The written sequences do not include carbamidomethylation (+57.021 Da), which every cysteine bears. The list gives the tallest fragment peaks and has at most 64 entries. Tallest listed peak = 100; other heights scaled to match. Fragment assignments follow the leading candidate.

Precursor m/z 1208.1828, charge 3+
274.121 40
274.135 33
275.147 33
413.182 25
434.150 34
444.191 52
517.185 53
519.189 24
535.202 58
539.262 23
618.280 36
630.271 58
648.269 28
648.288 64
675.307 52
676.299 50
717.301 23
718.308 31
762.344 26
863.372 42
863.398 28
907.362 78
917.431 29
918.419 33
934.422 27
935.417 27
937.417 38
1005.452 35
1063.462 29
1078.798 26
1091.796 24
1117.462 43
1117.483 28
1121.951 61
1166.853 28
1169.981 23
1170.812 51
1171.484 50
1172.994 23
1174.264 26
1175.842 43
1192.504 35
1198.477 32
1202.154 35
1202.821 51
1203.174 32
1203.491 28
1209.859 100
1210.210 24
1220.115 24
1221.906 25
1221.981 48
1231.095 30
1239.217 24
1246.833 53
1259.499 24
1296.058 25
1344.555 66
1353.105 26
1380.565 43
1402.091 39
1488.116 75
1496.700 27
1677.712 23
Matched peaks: 618.280 -> y5; 675.307 -> y6; 762.344 -> y7; 863.398 -> y8; 934.422 -> y9; 1063.462 -> y10; 1192.504 -> y11; 907.362 -> y16^2+; 1121.951 -> y20^2+; 1221.981 -> y22^2+; 1344.555 -> y25^2+; 1488.116 -> y28^2+; 274.121 -> b2; 434.150 -> b3; 535.202 -> b4; 648.288 -> b5; 935.417 -> b8; 1380.565 -> b25^2+; 1172.994 -> y22-H3PO4^2+; 517.185 -> b4-H2O; 630.271 -> b5-H2O; 717.301 -> b6-H2O; 917.431 -> b8-H2O; 1296.058 -> b24-H3PO4^2+; 1202.154 -> precursor-H2O^3+
Proposed peptide: LCCTLSSLSSAAETGRDPLDS[Phospho]EEEATSGAQDER
Est. probability: 85%
Alternatives: LCCTLSSLSSAAET[Phospho]GRDPLDSEEEATSGAQDER [5%]
Localization is not certain.
Elemental formula: C139H229N42O65PS2; Mass error: +5.0 ppm; Intensity explained: 44%; Backbone bonds with an ion: 15 of 32; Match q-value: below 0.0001; Taxon: Homo sapiens; Measured neutral mass: 3621.527 Da

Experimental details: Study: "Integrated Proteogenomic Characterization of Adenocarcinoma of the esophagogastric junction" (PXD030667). Biological source: Homo sapiens. The digestion used trypsin. The mass spectrometer was autoflex.